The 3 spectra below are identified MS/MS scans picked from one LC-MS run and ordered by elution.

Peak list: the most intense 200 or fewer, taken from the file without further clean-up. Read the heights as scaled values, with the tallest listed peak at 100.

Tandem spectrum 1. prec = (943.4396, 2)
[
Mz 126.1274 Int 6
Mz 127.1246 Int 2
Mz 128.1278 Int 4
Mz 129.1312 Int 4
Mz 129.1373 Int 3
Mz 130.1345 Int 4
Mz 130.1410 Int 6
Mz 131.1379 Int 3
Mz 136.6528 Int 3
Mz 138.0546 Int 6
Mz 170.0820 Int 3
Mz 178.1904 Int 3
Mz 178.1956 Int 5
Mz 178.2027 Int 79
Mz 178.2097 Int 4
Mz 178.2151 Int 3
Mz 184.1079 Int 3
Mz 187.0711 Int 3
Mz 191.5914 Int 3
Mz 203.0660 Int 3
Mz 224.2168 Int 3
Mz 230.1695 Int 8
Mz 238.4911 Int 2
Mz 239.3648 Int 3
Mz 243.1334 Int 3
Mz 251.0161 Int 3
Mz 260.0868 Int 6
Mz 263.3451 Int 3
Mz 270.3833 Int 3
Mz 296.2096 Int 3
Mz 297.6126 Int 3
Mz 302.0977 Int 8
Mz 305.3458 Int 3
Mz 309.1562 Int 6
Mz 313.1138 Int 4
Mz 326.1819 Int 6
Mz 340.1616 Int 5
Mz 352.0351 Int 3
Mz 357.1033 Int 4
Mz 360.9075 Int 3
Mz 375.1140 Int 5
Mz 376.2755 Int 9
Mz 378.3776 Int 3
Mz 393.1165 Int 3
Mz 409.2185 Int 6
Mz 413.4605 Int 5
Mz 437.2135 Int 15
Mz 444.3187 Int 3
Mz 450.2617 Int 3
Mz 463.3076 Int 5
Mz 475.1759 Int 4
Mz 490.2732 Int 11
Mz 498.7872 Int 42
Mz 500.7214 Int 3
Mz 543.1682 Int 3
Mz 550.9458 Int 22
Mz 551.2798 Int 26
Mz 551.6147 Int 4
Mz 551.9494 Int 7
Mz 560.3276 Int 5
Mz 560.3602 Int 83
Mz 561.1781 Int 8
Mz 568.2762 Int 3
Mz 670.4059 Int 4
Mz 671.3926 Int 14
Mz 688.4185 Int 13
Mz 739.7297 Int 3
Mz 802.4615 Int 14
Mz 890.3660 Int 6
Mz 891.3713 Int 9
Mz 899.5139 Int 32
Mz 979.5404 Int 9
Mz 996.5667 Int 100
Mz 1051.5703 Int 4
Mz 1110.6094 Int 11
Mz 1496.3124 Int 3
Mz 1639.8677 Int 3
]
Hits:
1. DADSGDSQNPPNQPSK(tmt) (high, 99%)
Elemental formula: C73[13C]4H121N22[15N]O32 | Monoisotopic mass: 1884.8653 Da | Matched intensity: 54% | Backbone bonds with an ion: 11 of 15
Fragment annotation: 126.1274 (reporter ion), 127.1246 (reporter ion), 128.1278 (reporter ion), 129.1312 (reporter ion), 129.1373 (reporter ion), 130.1345 (reporter ion), 130.1410 (reporter ion), 131.1379 (reporter ion), 187.0711 (b2), 203.0660 (internal DS), 230.1695 (intact tag), 260.0868 (internal DSG), 302.0977 (b3), 309.1562 (internal NPP), 340.1616 (internal QNP), 375.1140 (internal DSGD), 376.2755 (y1), 437.2135 (internal QNPP), 463.3076 (y2), 543.1682 (b6-H2O), 560.3602 (y3), 561.1781 (b6), 670.4059 (y4-H2O), 671.3926 (y4-NH3), 688.4185 (y4), 802.4615 (y5), 899.5139 (y6), 979.5404 (y7-NH3), 996.5667 (y7), 1110.6094 (y8)

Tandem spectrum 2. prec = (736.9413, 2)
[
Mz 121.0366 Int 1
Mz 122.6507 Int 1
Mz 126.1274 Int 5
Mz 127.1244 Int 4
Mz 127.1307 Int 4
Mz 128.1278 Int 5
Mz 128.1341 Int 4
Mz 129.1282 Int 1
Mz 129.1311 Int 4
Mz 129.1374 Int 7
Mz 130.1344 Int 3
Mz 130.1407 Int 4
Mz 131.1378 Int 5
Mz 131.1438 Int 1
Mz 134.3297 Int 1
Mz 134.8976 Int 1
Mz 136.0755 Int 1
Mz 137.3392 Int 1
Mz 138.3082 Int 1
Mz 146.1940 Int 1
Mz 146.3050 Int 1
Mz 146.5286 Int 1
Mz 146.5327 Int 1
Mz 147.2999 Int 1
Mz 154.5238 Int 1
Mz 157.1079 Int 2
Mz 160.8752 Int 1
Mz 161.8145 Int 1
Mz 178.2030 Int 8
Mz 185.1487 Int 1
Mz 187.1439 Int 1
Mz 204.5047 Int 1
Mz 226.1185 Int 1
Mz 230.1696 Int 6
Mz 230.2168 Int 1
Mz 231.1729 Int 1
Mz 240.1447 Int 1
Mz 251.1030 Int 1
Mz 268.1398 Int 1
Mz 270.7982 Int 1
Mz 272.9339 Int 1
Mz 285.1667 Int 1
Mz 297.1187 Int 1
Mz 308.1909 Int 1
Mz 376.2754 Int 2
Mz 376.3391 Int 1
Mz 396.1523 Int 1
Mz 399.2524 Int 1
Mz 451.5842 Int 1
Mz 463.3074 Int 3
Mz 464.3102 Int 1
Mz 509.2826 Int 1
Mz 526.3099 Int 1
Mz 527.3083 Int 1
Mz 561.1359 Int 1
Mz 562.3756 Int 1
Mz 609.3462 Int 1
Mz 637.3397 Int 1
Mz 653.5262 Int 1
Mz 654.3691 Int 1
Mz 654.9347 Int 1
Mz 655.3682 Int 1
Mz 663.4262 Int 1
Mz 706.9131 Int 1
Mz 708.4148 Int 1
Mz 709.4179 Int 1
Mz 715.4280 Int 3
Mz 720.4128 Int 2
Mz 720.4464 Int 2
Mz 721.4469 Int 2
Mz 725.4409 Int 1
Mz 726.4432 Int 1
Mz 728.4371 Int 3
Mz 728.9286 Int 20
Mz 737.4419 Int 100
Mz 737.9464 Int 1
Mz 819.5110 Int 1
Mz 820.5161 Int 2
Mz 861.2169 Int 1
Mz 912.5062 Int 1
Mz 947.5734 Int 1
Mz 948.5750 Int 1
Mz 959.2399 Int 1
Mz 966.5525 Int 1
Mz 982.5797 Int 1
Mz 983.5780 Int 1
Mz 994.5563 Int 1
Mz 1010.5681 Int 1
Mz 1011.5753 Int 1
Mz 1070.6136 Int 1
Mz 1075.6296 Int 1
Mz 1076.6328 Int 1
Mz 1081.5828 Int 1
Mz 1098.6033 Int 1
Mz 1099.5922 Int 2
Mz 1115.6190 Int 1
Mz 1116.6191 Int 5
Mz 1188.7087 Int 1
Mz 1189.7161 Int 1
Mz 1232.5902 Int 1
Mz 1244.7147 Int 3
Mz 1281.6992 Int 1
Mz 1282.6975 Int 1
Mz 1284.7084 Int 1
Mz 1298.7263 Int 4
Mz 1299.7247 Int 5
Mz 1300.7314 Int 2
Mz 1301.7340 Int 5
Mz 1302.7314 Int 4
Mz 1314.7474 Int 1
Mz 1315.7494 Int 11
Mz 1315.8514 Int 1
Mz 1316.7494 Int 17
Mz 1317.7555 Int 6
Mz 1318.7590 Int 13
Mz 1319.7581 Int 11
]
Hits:
1. RQLQQVGTVSK(tmt) (high, 99%)
Elemental formula: C60[13C]4H114N19[15N]O19 | Monoisotopic mass: 1471.8674 Da | Matched intensity: 22% | Backbone bonds with an ion: 9 of 10
Fragment annotation: 126.1274 (reporter ion), 127.1244 (reporter ion), 127.1307 (reporter ion), 128.1278 (reporter ion), 128.1341 (reporter ion), 129.1282 (reporter ion), 129.1311 (reporter ion), 129.1374 (reporter ion), 130.1344 (reporter ion), 130.1407 (reporter ion), 131.1378 (reporter ion), 131.1438 (reporter ion), 230.1696 (intact tag), 231.1729 (intact tag 13C), 268.1398 (b2-NH3), 285.1667 (b2), 376.2754 (y1), 463.3074 (y2), 464.3102 (y2 13C), 509.2826 (b4-NH3), 526.3099 (b4), 527.3083 (b4 13C), 562.3756 (y3), 637.3397 (b5-NH3), 654.3691 (b5), 663.4262 (y4), 720.4464 (y5), 728.4371 (parent-NH3++), 819.5110 (y6), 947.5734 (y7), 982.5797 (a9), 1010.5681 (b9), 1075.6296 (y8), 1076.6328 (y8 13C), 1188.7087 (y9)

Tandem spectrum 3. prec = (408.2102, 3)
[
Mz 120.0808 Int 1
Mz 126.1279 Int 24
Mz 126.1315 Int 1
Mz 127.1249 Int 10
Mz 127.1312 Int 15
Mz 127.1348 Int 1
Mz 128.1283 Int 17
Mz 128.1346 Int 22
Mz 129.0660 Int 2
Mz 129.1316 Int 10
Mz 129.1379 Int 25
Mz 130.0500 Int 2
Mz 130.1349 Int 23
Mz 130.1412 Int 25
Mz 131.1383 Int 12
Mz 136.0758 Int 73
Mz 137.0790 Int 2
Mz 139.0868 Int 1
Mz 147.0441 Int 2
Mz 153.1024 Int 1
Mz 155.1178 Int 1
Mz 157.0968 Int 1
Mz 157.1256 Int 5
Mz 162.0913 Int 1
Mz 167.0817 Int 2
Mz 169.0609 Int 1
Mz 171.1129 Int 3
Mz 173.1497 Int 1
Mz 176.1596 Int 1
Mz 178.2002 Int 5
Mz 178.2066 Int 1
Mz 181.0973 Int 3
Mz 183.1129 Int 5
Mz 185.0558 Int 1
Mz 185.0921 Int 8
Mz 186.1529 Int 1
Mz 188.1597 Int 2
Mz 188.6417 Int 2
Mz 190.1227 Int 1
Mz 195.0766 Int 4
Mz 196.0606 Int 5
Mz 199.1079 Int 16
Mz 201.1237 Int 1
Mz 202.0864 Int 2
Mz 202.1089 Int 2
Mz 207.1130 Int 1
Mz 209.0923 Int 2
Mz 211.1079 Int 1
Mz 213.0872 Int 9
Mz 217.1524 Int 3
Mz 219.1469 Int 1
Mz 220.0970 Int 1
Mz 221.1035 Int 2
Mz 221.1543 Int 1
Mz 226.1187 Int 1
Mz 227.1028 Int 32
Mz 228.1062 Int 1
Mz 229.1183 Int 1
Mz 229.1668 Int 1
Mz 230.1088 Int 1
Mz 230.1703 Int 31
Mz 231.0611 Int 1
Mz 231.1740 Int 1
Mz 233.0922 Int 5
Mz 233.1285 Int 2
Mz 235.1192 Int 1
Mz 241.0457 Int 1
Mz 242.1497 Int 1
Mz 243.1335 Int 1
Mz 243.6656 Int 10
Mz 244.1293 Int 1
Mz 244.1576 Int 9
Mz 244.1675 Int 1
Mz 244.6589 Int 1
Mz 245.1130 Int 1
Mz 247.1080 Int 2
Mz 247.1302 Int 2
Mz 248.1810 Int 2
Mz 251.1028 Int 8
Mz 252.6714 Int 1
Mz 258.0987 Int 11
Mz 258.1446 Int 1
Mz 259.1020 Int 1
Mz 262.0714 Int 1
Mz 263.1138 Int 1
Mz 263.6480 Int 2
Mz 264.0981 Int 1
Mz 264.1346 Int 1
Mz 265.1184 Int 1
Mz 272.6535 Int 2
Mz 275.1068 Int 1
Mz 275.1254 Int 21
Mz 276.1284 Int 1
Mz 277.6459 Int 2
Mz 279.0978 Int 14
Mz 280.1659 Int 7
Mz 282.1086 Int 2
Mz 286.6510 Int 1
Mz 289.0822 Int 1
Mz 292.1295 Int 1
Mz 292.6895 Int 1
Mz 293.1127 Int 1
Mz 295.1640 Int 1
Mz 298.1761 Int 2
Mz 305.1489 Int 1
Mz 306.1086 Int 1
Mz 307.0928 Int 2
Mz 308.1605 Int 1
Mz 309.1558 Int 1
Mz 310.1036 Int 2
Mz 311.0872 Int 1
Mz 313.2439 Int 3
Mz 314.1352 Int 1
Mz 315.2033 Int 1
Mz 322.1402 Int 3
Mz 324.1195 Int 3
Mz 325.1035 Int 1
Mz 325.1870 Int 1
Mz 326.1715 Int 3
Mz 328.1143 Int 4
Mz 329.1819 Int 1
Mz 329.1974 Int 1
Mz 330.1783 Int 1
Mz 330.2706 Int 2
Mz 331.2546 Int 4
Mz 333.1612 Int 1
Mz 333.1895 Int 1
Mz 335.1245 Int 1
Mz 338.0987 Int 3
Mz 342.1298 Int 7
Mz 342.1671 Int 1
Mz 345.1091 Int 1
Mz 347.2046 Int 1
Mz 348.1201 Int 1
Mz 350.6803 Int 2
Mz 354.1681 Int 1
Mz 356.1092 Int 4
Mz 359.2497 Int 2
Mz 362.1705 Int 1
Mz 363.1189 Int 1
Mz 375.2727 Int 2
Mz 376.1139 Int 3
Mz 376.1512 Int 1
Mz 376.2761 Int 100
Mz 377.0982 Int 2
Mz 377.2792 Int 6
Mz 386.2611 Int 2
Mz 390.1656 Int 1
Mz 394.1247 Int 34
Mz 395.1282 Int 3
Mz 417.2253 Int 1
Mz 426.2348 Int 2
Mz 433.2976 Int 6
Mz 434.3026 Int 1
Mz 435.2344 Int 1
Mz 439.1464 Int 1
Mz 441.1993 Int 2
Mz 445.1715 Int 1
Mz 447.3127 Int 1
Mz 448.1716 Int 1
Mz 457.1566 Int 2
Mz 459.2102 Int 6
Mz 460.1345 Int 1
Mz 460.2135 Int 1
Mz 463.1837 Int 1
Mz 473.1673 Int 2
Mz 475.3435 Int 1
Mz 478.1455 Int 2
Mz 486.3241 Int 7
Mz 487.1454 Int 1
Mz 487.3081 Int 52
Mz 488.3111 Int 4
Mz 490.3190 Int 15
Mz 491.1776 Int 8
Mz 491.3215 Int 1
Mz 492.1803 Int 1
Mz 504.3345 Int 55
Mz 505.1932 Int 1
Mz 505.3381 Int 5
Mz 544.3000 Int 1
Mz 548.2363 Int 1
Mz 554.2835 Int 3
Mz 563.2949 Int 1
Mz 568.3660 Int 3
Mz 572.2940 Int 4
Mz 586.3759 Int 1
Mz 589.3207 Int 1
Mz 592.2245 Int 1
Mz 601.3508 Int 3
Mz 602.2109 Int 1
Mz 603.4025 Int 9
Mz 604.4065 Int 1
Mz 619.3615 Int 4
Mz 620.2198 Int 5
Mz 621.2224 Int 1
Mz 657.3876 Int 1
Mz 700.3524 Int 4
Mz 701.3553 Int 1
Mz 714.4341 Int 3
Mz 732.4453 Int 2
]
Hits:
1. YDDPEVQK(tmt) (high, 99%)
Elemental formula: C51[13C]4H84N11[15N]O19 | Monoisotopic mass: 1221.6080 Da | Matched intensity: 73% | Backbone bonds with an ion: 6 of 7
Fragment annotation: 126.1279 (reporter ion), 126.1315 (reporter ion), 127.1249 (reporter ion), 127.1312 (reporter ion), 127.1348 (reporter ion), 128.1283 (reporter ion), 128.1346 (reporter ion), 129.1316 (reporter ion), 129.1379 (reporter ion), 130.1349 (reporter ion), 130.1412 (reporter ion), 131.1383 (reporter ion), 136.0758 (immonium Y), 137.0790 (immonium Y 13C), 185.0921 (internal DP-CO), 188.6417 (y1++), 199.1079 (internal PE-CO), 201.1237 (internal EV-CO), 209.0923 (internal PE-H2O), 211.1079 (internal EV-H2O), 213.0872 (internal DP), 227.1028 (internal PE), 228.1062 (internal PE 13C), 229.1183 (internal EV), 230.1703 (intact tag), 231.0611 (internal DD), 231.1740 (intact tag 13C), 244.1576 (y2-NH3++), 244.6589 (y2-NH3++ 13C), 251.1028 (a2), 252.6714 (y2++), 279.0978 (b2), 308.1605 (internal PEV-H2O), 324.1195 (internal DPE-H2O), 326.1715 (internal PEV), 328.1143 (internal DDP), 342.1298 (internal DPE), 359.2497 (y1-NH3), 376.1139 (b3-H2O), 376.2761 (y1), 377.2792 (y1 13C), 394.1247 (b3), 395.1282 (b3 13C), 441.1993 (internal DPEV), 457.1566 (internal DDPE), 463.1837 (a4), 473.1673 (b4-H2O), 486.3241 (y2-H2O), 487.3081 (y2-NH3), 488.3111 (y2-NH3 13C), 491.1776 (b4), 492.1803 (b4 13C), 504.3345 (y2), 505.3381 (y2 13C), 586.3759 (y3-NH3), 592.2245 (a5), 602.2109 (b5-H2O), 603.4025 (y3), 604.4065 (y3 13C), 620.2198 (b5), 621.2224 (b5 13C), 714.4341 (y4-H2O), 732.4453 (y4)

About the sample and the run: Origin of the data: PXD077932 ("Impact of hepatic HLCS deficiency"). Sampled organism(s): Mus musculus. Recorded for this sample: run type: fraction series; material: liver; genotype: Hlcs floxed; time: 24 h fasted; tmt mix: eGFP-injected control and iCre-injected Hlcs liver knockout; fraction: 21. The peptides result from digestion with trypsin. Which instrument and fragmentation? Orbitrap Fusion Lumos and HCD.